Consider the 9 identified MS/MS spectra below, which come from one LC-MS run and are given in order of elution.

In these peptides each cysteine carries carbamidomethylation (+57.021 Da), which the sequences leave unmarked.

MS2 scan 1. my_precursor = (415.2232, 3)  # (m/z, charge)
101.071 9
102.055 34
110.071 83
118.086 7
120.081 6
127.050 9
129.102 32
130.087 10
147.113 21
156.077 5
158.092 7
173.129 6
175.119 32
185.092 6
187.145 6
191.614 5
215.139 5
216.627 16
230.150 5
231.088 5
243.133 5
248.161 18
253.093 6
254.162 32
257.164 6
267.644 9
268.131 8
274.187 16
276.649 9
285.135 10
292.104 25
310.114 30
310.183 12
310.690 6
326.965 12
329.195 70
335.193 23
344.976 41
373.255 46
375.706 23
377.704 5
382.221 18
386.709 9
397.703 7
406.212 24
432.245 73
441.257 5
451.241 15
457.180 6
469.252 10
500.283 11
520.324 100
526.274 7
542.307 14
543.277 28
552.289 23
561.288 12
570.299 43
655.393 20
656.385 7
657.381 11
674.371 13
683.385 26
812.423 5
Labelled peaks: 147.113 y1, 248.161 y2, 335.193 y3, 432.245 y4, 216.627 y4(2+), 561.288 y5, 674.371 y6, 254.162 b2, 382.221 b3, 191.614 b3(2+), 469.252 b4, 570.299 b5, 683.385 b6, 812.423 b7, 129.102 y1-H2O, 130.087 y1-NH3, 230.150 y2-H2O, 543.277 y5-H2O, 451.241 b4-H2O, 552.289 b5-H2O, 276.649 b5-H2O(2+), 441.257 a4, 542.307 a5, 655.393 a6, 101.071 immonium Q, 102.055 immonium E
Top candidate: RPQSTLEPSTK [0.90]

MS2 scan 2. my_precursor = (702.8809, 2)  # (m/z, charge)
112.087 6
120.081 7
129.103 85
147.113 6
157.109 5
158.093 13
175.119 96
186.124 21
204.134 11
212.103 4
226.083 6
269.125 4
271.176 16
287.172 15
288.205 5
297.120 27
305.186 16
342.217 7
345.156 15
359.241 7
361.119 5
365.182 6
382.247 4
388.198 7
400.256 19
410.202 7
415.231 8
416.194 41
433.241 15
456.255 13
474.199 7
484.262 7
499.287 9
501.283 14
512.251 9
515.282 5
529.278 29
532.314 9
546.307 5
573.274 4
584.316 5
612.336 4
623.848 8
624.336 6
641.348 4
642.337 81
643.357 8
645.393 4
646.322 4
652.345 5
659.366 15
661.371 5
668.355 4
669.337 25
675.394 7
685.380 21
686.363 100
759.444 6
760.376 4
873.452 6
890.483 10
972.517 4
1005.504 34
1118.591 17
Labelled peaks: 147.113 y1, 204.134 y2, 305.186 y3, 433.241 y4, 532.314 y5, 645.393 y6, 759.444 y7, 890.483 y8, 1005.504 y9, 1118.591 y10, 623.848 y11(2+), 652.345 y12(2+), 287.172 b3, 400.256 b4, 515.282 b5, 646.322 b6, 760.376 b7, 873.452 b8, 972.517 b9, 129.103 y1-H2O, 186.124 y2-H2O, 415.231 y4-H2O, 643.357 y12-H2O(2+), 382.247 b4-H2O, 361.119 internal-DMN, 474.199 internal-IDMN
Top candidate: TGKIDMNLVQTGK [0.99]

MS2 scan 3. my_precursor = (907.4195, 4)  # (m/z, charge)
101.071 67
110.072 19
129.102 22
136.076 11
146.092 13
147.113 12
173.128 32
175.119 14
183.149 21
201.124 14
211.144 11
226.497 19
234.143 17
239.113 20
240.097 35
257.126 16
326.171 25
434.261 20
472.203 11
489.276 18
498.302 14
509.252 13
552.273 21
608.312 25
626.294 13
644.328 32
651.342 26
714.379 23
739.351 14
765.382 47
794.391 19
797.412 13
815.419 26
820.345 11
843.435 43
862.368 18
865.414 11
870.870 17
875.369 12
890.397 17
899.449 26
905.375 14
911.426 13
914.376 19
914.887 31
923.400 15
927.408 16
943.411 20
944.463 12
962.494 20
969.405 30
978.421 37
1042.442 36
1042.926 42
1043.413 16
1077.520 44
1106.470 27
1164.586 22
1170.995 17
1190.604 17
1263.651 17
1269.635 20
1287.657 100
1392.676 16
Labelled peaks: 147.113 y1, 498.302 y4, 714.379 y6, 815.419 y7, 962.494 y8, 1077.520 y9, 1190.604 y10, 1287.657 y11, 644.328 y11(2+), 201.124 b2, 509.252 b5, 608.312 b6, 739.351 b7, 943.411 b9, 820.345 b15(2+), 870.870 b16(2+), 914.376 b17(2+), 978.421 b18(2+), 1042.442 b19(2+), 1106.470 b20(2+), 129.102 y1-H2O, 797.412 y7-H2O, 1269.635 y11-H2O, 905.375 b17-H2O(2+), 969.405 b18-H2O(2+), 173.128 a2, 183.149 internal-PL-CO, 211.144 internal-PL, 239.113 internal-HT, 257.126 internal-QQ, 326.171 internal-PLD, 101.071 immonium Q, 110.072 immonium H
Top candidate: SLGNHVMGM(ox)IEDDHSTSQQQQPLDFTSEHTLK [0.85]; else SLGNHVM(ox)GMIEDDHSTSQQQQPLDFTSEHTLK [0.10]

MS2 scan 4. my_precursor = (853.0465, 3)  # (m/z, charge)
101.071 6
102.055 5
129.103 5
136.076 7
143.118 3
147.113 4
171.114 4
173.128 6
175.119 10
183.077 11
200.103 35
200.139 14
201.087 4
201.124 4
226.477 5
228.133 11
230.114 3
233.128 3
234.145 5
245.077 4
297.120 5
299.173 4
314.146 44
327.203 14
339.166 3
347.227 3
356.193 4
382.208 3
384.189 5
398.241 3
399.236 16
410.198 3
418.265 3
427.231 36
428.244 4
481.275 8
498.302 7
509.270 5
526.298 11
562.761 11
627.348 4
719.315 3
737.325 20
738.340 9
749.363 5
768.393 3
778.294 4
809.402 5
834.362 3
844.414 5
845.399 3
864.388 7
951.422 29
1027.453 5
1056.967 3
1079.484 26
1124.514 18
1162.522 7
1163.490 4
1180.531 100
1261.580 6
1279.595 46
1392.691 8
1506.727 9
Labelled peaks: 147.113 y1, 234.145 y2, 347.227 y3, 418.265 y4, 749.363 y7, 864.388 y8, 1027.453 y9, 1124.514 y10, 562.761 y10(2+), 171.114 b2, 129.103 y1-H2O, 201.124 y4-NH3(2+), 143.118 a2, 101.071 immonium Q, 102.055 immonium E, 136.076 immonium Y
Top candidate: VASMNSASLQDEAEPYDSDEAISK [0.90]

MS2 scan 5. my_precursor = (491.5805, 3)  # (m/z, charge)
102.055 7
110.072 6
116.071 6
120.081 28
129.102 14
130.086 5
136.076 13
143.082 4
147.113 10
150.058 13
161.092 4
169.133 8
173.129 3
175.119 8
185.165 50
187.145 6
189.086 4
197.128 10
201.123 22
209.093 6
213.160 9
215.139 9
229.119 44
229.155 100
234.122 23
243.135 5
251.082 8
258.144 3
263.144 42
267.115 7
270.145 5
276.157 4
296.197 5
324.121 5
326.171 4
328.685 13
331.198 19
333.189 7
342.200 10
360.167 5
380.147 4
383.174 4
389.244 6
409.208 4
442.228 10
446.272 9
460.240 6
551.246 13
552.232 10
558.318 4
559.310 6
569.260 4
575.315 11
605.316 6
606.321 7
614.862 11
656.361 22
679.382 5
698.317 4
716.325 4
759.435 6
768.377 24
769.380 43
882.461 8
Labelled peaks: 147.113 y1, 331.198 y3, 460.240 y4, 559.310 y5, 656.361 y6, 328.685 y6(2+), 569.260 b5, 716.325 b6, 129.102 y1-H2O, 130.086 y1-NH3, 442.228 y4-H2O, 209.093 b2-NH3, 324.121 b3-NH3, 551.246 b5-H2O, 552.232 b5-NH3, 698.317 b6-H2O, 326.171 internal-PDL, 102.055 immonium E, 120.081 immonium F
Top candidate: QPDLDFTPVEPSK [0.99]

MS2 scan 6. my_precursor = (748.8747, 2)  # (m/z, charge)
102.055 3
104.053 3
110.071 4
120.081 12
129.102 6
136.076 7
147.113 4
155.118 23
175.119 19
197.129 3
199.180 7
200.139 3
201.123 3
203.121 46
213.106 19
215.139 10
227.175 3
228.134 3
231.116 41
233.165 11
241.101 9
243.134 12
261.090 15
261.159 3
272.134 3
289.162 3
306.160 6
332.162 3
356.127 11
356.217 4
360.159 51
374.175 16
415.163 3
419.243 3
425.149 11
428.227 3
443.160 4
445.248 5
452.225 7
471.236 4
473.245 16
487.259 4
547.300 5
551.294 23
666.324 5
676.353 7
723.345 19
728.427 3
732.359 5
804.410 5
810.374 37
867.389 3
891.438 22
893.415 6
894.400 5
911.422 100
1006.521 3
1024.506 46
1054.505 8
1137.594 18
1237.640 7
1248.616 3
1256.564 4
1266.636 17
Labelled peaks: 175.119 y1, 289.162 y2, 452.225 y3, 551.294 y4, 666.324 y5, 723.345 y6, 810.374 y7, 911.422 y8, 1024.506 y9, 1137.594 y10, 1266.636 y11, 231.116 b2, 360.159 b3, 473.245 b4, 272.134 y2-NH3, 893.415 y8-H2O, 894.400 y8-NH3, 1248.616 y11-H2O, 213.106 b2-H2O, 203.121 a2, 332.162 a3, 445.248 a4, 197.129 internal-IT-H2O, 199.180 internal-LI-CO, 215.139 internal-IT, 227.175 internal-LI, 243.134 internal-EL, 261.090 internal-ME, 356.217 internal-ELI, 374.175 internal-MEL, 487.259 internal-MELI, 102.055 immonium E, 104.053 immonium M, 136.076 immonium Y
Top candidate: VMELITSGDVYNR [0.99]

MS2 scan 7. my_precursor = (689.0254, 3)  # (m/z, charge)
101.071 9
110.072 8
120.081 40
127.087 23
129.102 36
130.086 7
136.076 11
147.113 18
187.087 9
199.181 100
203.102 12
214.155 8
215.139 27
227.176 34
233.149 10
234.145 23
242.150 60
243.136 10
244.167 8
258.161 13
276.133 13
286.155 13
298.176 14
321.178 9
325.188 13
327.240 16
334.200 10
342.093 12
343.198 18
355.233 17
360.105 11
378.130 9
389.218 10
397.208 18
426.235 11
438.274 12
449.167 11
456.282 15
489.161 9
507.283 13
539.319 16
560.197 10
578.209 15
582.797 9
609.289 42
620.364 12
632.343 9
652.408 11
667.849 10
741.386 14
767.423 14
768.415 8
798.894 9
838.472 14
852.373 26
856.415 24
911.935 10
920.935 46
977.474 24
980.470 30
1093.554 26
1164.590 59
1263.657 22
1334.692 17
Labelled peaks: 147.113 y1, 234.145 y2, 321.178 y3, 507.283 y5, 620.364 y6, 767.423 y7, 838.472 y8, 286.155 b2, 129.102 y1-H2O, 130.086 y1-NH3, 258.161 a2, 101.071 immonium Q, 120.081 immonium F
Top candidate: VWEVKDVNEQAFLSVSSK [0.90]
Probable co-eluting peptide: ILEDDFAVALKNEPDYSK, 3+, precursor 689.68. Ions: 227.176 b2, 397.208 y3, 609.289 y5, 852.373 y7, 980.470 y8, 1093.554 y9, 1164.590 y10, 1263.657 y11, 1334.692 y12

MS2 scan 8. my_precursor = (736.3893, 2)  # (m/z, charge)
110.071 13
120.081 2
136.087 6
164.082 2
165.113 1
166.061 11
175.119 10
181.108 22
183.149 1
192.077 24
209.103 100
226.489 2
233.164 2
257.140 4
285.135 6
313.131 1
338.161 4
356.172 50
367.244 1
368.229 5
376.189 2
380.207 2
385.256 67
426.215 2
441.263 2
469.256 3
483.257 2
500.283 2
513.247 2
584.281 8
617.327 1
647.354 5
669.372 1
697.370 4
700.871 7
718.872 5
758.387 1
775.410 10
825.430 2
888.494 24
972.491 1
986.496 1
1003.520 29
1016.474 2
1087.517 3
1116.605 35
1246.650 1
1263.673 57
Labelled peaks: 175.119 y1, 385.256 y3, 500.283 y4, 647.354 y5, 775.410 y6, 888.494 y7, 1003.520 y8, 1116.605 y9, 1263.673 y10, 700.871 y11(2+), 209.103 b2, 356.172 b3, 469.256 b4, 584.281 b5, 697.370 b6, 825.430 b7, 972.491 b8, 1087.517 b9, 367.244 y3-H2O, 368.229 y3-NH3, 483.257 y4-NH3, 758.387 y6-NH3, 986.496 y8-NH3, 1246.650 y10-NH3, 338.161 b3-H2O, 181.108 a2, 441.263 a4, 669.372 a6, 257.140 internal-HF-CO, 285.135 internal-HF, 376.189 internal-FID, 513.247 internal-HFID, 110.071 immonium H, 120.081 immonium F
Top candidate: AHFIDLQFDPLR [0.99]

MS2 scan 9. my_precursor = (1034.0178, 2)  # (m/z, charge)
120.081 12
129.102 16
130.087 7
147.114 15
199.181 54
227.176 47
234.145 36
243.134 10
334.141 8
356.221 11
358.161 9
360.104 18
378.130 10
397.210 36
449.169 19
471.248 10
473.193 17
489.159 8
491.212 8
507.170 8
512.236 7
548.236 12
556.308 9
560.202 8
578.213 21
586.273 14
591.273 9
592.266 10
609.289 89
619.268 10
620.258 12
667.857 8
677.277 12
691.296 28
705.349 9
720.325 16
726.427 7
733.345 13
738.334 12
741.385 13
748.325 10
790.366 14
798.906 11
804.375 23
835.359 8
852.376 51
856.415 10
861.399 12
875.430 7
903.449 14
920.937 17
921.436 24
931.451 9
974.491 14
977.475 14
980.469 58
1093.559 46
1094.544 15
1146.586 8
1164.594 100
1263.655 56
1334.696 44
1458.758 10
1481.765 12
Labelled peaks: 147.114 y1, 234.145 y2, 397.210 y3, 512.236 y4, 609.289 y5, 738.334 y6, 852.376 y7, 980.469 y8, 1093.559 y9, 1164.594 y10, 1263.655 y11, 1334.696 y12, 667.857 y12(2+), 1481.765 y13, 741.385 y13(2+), 798.906 y14(2+), 856.415 y15(2+), 920.937 y16(2+), 977.475 y17(2+), 227.176 b2, 356.221 b3, 471.248 b4, 586.273 b5, 733.345 b6, 804.375 b7, 903.449 b8, 974.491 b9, 1458.758 b13, 129.102 y1-H2O, 130.087 y1-NH3, 591.273 y5-H2O, 592.266 y5-NH3, 720.325 y6-H2O, 835.359 y7-NH3, 1146.586 y10-H2O, 199.181 a2, 705.349 a6, 243.134 internal-LE, 334.141 internal-DFA, 358.161 internal-LED, 360.104 internal-EDD, 378.130 internal-DDF, 449.169 internal-DDFA, 473.193 internal-LEDD, 507.170 internal-EDDF, 120.081 immonium F, 921.436 y16(2+) isotope
Top candidate: ILEDDFAVALKNEPDYSK [0.99]

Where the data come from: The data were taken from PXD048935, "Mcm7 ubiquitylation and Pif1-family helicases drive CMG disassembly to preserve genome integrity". The sample comes from Saccharomyces cerevisiae. IgG bead immunoprecipitation from S-phase yeast extracts; SDS-PAGE on 4-12% Bis-Tris gels; each lane cut into 40 slices, trypsin digested (GeLC40); LC-MS/MS on Orbitrap Exploris 480; Scaffold analysis. Sample conditions: strain: W303 background; material: cell extract immunoprecipitate; time: mid S-phase; extract: IgG immunoprecipitation, gel lane cut into 40 slices. Digestion of the proteins employed trypsin. The measurements were made on Orbitrap Exploris 480.